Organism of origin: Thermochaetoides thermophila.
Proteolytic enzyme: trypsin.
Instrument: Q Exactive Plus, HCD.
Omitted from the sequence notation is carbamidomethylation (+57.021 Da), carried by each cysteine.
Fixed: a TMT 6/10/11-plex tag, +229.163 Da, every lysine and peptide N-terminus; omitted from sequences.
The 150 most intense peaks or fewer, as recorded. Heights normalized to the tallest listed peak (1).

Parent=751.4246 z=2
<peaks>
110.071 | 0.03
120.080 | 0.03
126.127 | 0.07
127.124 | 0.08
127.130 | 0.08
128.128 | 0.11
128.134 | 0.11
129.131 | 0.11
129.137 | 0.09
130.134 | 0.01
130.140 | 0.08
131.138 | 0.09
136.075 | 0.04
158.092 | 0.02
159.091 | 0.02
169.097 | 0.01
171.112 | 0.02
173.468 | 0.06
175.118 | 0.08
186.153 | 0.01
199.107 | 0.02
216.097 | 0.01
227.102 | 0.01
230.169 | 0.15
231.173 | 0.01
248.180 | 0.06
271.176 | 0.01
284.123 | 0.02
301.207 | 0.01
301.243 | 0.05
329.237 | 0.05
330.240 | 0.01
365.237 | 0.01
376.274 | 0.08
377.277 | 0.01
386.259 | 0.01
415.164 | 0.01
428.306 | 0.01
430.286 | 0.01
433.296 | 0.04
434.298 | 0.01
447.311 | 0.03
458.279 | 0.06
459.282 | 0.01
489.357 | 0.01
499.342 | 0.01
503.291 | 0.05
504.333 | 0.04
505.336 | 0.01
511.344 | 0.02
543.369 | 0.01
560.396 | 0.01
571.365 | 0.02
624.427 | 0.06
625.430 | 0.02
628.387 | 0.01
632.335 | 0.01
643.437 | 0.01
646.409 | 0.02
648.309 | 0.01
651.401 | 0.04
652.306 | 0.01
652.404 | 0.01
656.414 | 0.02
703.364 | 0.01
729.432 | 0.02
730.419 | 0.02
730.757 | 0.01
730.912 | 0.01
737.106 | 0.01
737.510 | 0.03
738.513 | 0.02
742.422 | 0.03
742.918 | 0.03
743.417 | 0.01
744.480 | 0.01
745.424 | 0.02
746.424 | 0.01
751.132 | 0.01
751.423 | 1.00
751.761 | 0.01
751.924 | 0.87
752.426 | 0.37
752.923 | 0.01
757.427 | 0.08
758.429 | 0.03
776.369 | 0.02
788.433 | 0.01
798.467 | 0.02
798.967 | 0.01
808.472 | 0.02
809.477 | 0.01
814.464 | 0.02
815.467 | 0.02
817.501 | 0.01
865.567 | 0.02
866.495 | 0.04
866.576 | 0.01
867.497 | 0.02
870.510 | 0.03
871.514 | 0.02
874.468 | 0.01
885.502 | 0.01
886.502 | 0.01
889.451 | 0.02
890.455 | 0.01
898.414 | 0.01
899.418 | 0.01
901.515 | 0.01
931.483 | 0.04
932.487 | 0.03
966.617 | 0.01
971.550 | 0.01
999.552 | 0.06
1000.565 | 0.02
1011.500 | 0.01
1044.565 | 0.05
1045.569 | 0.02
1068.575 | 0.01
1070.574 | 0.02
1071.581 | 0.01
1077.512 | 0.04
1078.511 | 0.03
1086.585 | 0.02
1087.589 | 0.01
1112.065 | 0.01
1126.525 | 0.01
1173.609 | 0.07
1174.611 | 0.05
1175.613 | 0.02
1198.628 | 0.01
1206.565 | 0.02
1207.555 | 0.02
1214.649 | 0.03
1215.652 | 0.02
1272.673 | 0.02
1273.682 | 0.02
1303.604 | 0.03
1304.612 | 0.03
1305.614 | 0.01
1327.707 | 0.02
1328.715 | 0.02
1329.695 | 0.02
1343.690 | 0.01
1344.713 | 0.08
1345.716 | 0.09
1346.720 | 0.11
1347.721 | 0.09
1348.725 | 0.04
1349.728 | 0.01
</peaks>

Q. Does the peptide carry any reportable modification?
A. Modifications to report: none.

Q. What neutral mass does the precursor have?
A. 1500.835 Da = 2 × (m/z − 1.00728).

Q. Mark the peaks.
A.
y1 175.118
y4 503.291
y5 632.335
y6 745.424
y7 874.468
y8 931.483
y9 1044.565
y10 1173.609
b1 329.237
b2 458.279
b3 571.365
b4 628.387
b5 757.427
b6 870.510
b7 999.552
b8 1086.585
b9 1214.649
y1-NH3 158.092
y2-NH3 271.176
b8-H2O 1068.575
a1 301.243
a2 430.286
a3 543.369
a5 729.432
prec-H2O++ 742.422
prec++ 751.423
whole tag 230.169
reporter 126.127
reporter 127.124
reporter 127.130
reporter 128.128
reporter 128.134
reporter 129.131
reporter 129.137
reporter 130.134
reporter 130.140
reporter 131.138
whole tag 13C 231.173
b1 13C 330.240
b2 13C 459.282
prec-H2O++ 13C 742.918
prec-H2O++ 13C2 743.417
y6 13C 746.424
prec++ 13C 751.924
prec++ 13C2 752.426
prec++ 13C3 752.923
b5 13C 758.429
b6 13C 871.514
y8 13C 932.487
y9 13C 1045.569
b8 13C 1087.589
y10 13C 1174.611
y10 13C2 1175.613
b9 13C 1215.652

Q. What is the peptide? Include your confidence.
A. VELGEIESQLR 99%

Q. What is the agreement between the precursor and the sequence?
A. Since the calculated m/z is 751.4248, the error works out to -0.3 ppm.

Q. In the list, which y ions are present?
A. y1, y4, y5, y6, y7, y8, y9 and y10.

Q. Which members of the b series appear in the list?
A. b1, b2, b3, b4, b5, b6, b7, b8 and b9.